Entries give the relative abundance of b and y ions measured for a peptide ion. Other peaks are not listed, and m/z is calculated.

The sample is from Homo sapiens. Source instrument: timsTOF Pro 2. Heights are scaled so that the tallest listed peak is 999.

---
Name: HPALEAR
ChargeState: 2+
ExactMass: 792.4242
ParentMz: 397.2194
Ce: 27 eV
MZ: [235.12, 246.16, 306.16, 375.20, 488.28, 548.28, 559.32, 619.32, 656.37]
intensity: [491, 465, 214, 614, 438, 64, 999, 59, 881]
label: ["b2+", "y2+", "b3+", "y3+", "y4+", "b5+", "y5+", "b6+", "y6+"]

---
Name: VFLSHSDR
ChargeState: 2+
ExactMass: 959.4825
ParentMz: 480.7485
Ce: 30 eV
MZ: [377.18, 514.24, 601.27, 714.35, 786.38, 861.42]
intensity: [868, 592, 999, 579, 394, 131]
label: ["y3+", "y4+", "y5+", "y6+", "b7+", "y7+"]

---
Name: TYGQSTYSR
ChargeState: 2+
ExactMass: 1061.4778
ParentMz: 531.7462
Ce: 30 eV
MZ: [262.15, 265.12, 322.14, 425.21, 526.26, 537.23, 613.29, 741.35, 798.37, 961.44]
intensity: [280, 713, 146, 64, 321, 64, 999, 76, 999, 280]
label: ["y2+", "b2+", "b3+", "y3+", "y4+", "b5+", "y5+", "y6+", "y7+", "y8+"]